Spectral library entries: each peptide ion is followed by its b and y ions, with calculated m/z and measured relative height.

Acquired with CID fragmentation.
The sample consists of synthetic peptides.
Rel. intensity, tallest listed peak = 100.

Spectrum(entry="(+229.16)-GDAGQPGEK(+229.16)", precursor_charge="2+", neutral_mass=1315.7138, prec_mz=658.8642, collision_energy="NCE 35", peaks={1030.537: (5, "y8"), 941.453: (31, "b8"), 915.510: (65, "y7"), 844.473: (36, "y6"), 812.410: (6, "b7"), 787.451: (4, "y5"), 755.389: (3, "b6"), 562.340: (19, "y3"), 530.277: (38, "b4"), 515.772: (1, "y8 2+"), 505.318: (19, "y2"), 473.256: (40, "b3"), 402.219: (100, "b2"), 376.276: (58, "y1"), 330.200: (11, "y4 2+"), 287.192: (8, "b1")})

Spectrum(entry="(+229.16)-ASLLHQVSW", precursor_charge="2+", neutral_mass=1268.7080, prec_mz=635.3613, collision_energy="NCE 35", peaks={978.593: (2, "b7"), 879.525: (6, "b6"), 769.399: (1, "y6"), 751.466: (19, "b5"), 656.315: (5, "y5"), 614.407: (18, "b4"), 533.316: (59, "b8 2+"), 519.256: (8, "y4"), 501.323: (6, "b3"), 489.800: (85, "b7 2+"), 440.266: (100, "b6 2+"), 391.198: (1, "y3"), 385.203: (13, "y6 2+"), 376.237: (11, "b5 2+"), 292.129: (3, "y2"), 205.097: (1, "y1")})

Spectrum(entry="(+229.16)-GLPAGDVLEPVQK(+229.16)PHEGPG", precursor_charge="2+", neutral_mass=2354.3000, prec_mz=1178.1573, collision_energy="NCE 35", peaks={1956.039: (20, "y17"), 1860.099: (1, "b14"), 1858.986: (1, "y16"), 1787.949: (5, "y15"), 1763.047: (25, "b13"), 1730.927: (3, "y14"), 1615.901: (31, "y13"), 1516.832: (13, "y12"), 1405.789: (12, "b12"), 1403.748: (15, "y11"), 1277.730: (12, "b11"), 1274.705: (94, "y10"), 1140.641: (5, "b18 2+"), 1092.115: (25, "b17 2+"), 1081.609: (100, "b9"), 1078.584: (12, "y8"), 1063.604: (92, "b16 2+"), 1035.065: (2, "y18 2+"), 999.083: (42, "b15 2+"), 978.523: (23, "y17 2+"), 952.567: (33, "b8"), 950.526: (14, "y7"), 930.553: (3, "b14 2+"), 929.997: (2, "y16 2+"), 894.478: (1, "y15 2+"), 882.027: (28, "b13 2+"), 839.482: (23, "b7"), 808.454: (3, "y13 2+"), 740.414: (74, "b6"), 625.387: (4, "b5"), 593.268: (18, "y6"), 568.366: (7, "b4"), 497.328: (2, "b3"), 496.215: (3, "y5"), 400.276: (18, "b2")})

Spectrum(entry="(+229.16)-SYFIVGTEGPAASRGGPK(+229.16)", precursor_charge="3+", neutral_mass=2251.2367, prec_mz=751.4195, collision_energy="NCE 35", peaks={1512.833: (2, "y14"), 1413.765: (4, "y13"), 1356.743: (2, "y12"), 1255.696: (3, "y11"), 1183.620: (6, "b9"), 1126.598: (24, "b8"), 1069.632: (4, "y9"), 997.556: (5, "b7"), 972.579: (4, "y8"), 968.528: (23, "y17 2+"), 938.991: (2, "b17 2+"), 901.542: (3, "y7"), 896.508: (8, "b6"), 890.465: (2, "b16 2+"), 886.996: (15, "y16 2+"), 861.954: (1, "b15 2+"), 839.486: (22, "b5"), 833.444: (10, "b14 2+"), 830.505: (3, "y6"), 813.462: (30, "y15 2+"), 756.920: (13, "y14 2+"), 740.418: (16, "b4"), 707.386: (23, "y13 2+"), 678.875: (8, "y12 2+"), 628.351: (14, "y11 2+"), 627.334: (25, "b3"), 587.371: (18, "y4"), 563.830: (100, "y10 2+"), 535.319: (4, "y9 2+"), 530.350: (4, "y3"), 480.266: (10, "b2"), 473.328: (7, "y2"), 451.274: (2, "y7 2+"), 415.756: (2, "y6 2+"), 376.276: (4, "y1"), 372.240: (1, "y5 2+"), 317.202: (6, "b1")})

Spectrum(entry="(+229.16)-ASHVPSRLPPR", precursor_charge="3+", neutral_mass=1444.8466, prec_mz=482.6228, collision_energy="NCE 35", peaks={822.494: (8, "y7"), 808.451: (3, "b6"), 725.442: (3, "y6"), 638.410: (5, "y5"), 636.375: (41, "b10 2+"), 624.367: (57, "b4"), 587.848: (13, "b9 2+"), 573.331: (26, "y10 2+"), 539.322: (15, "b8 2+"), 529.815: (8, "y9 2+"), 525.298: (100, "b3"), 461.285: (52, "y8 2+"), 411.751: (36, "y7 2+"), 404.729: (25, "b6 2+"), 388.239: (16, "b2"), 369.224: (30, "y3"), 363.224: (5, "y6 2+"), 361.213: (3, "b5 2+"), 312.687: (13, "b4 2+"), 301.207: (7, "b1"), 272.172: (10, "y2"), 263.153: (30, "b3 2+"), 185.116: (2, "y3 2+"), 175.119: (18, "y1")})

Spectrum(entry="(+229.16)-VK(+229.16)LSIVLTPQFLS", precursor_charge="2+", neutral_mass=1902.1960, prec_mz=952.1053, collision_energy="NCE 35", peaks={1574.972: (2, "y12"), 1538.008: (2, "b10"), 1312.897: (100, "b8"), 1217.714: (1, "y11"), 1211.849: (30, "b7"), 1098.765: (23, "b6"), 999.697: (14, "b5"), 904.514: (3, "y8"), 899.584: (75, "b12 2+"), 886.613: (7, "b4"), 843.042: (95, "b11 2+"), 805.445: (3, "y7"), 799.581: (5, "b3"), 787.990: (3, "y12 2+"), 769.508: (47, "b10 2+"), 692.361: (9, "y6"), 686.497: (4, "b2"), 656.952: (47, "b8 2+"), 606.428: (16, "b7 2+"), 591.314: (30, "y5"), 549.886: (9, "b6 2+")})

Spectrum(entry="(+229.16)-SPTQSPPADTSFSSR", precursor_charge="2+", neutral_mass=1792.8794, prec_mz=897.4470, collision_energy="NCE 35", peaks={1619.775: (3, "b14"), 1477.692: (42, "y14"), 1445.711: (3, "b12"), 1380.639: (4, "y13"), 1298.643: (3, "b11"), 1279.591: (3, "y12"), 1211.611: (4, "b10"), 1151.533: (24, "y11"), 1110.563: (64, "b9"), 1064.501: (65, "y10"), 995.536: (5, "b8"), 967.448: (10, "y9"), 870.395: (2, "y8"), 827.446: (2, "b6"), 799.358: (5, "y7"), 739.350: (7, "y14 2+"), 730.393: (51, "b5"), 684.331: (100, "y6"), 643.361: (22, "b4"), 640.299: (3, "y12 2+"), 583.283: (4, "y5"), 532.754: (6, "y10 2+"), 515.303: (5, "b3"), 496.251: (2, "y4"), 414.255: (2, "b2"), 349.183: (1, "y3"), 317.202: (14, "b1")})

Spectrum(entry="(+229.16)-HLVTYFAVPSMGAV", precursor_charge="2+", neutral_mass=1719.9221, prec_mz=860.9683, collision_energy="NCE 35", peaks={1344.751: (1, "b10"), 1160.667: (100, "b8"), 1142.555: (1, "y11"), 1061.598: (11, "b7"), 990.561: (5, "b6"), 843.493: (23, "b5"), 802.429: (32, "b13 2+"), 766.910: (15, "b12 2+"), 738.400: (2, "b11 2+"), 731.376: (4, "y8"), 680.429: (3, "b4"), 672.879: (6, "b10 2+"), 660.339: (8, "y7"), 629.363: (4, "b9 2+"), 580.837: (8, "b8 2+"), 579.382: (4, "b3"), 561.270: (64, "y6"), 531.303: (14, "b7 2+"), 480.313: (1, "b2"), 377.185: (2, "y4")})

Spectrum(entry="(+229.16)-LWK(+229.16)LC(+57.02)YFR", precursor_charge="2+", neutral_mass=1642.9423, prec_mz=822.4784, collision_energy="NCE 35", peaks={1469.838: (42, "b7"), 1322.770: (20, "b6"), 1301.703: (77, "y7"), 1159.706: (13, "b5"), 1115.623: (39, "y6"), 999.676: (28, "b4"), 886.591: (43, "b3"), 758.365: (58, "y5"), 735.423: (100, "b7 2+"), 661.888: (44, "b6 2+"), 651.355: (53, "y7 2+"), 645.281: (31, "y4"), 580.357: (59, "b5 2+"), 558.315: (10, "y6 2+"), 529.334: (15, "b2"), 500.341: (14, "b4 2+"), 485.251: (18, "y3"), 343.254: (39, "b1"), 322.187: (4, "y2")})

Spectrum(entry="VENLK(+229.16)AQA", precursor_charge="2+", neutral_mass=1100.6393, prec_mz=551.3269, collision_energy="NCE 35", peaks={884.540: (21, "b6"), 873.536: (6, "y6"), 813.503: (25, "b5"), 759.493: (4, "y5"), 646.409: (12, "y4"), 506.803: (100, "b7 2+"), 501.793: (5, "y7 2+"), 456.245: (9, "b4"), 442.774: (11, "b6 2+"), 437.271: (19, "y6 2+"), 407.255: (9, "b5 2+"), 343.161: (5, "b3"), 289.151: (7, "y3"), 229.118: (5, "b2"), 218.114: (5, "y2")})

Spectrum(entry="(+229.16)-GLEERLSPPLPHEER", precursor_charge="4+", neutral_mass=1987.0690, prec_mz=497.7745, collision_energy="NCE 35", peaks={794.908: (1, "y13 2+"), 780.400: (1, "y6"), 667.316: (42, "y5"), 661.388: (100, "b10 2+"), 658.361: (3, "b4"), 605.326: (5, "b14 3+"), 604.845: (6, "b9 2+"), 570.263: (15, "y4"), 562.312: (12, "b13 3+"), 556.319: (5, "b8 2+"), 531.272: (3, "y9 2+"), 530.274: (5, "y13 3+"), 529.318: (22, "b3"), 519.298: (4, "b12 3+"), 507.793: (53, "b7 2+"), 487.756: (48, "y8 2+"), 464.277: (4, "b6 2+"), 444.246: (7, "y11 3+"), 439.230: (1, "y7 2+"), 433.204: (13, "y3"), 407.735: (7, "b5 2+"), 400.276: (3, "b2"), 334.162: (50, "y5 2+"), 325.507: (3, "y8 3+"), 304.162: (8, "y2"), 285.635: (10, "y4 2+"), 175.119: (2, "y1")})

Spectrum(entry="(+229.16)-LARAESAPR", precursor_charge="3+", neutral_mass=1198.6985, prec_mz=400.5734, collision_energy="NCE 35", peaks={641.430: (1, "b4"), 630.321: (17, "y6"), 570.393: (5, "b3"), 559.283: (13, "y5"), 513.301: (36, "b8 2+"), 464.774: (70, "b7 2+"), 430.241: (68, "y4"), 429.256: (35, "b6 2+"), 414.291: (34, "b2"), 393.714: (6, "y7 2+"), 385.740: (100, "b5 2+"), 343.209: (30, "y3"), 321.218: (9, "b4 2+"), 315.664: (8, "y6 2+"), 285.700: (38, "b3 2+"), 280.145: (2, "y5 2+"), 272.172: (24, "y2"), 215.624: (2, "y4 2+"), 175.119: (26, "y1"), 136.589: (1, "y2 2+")})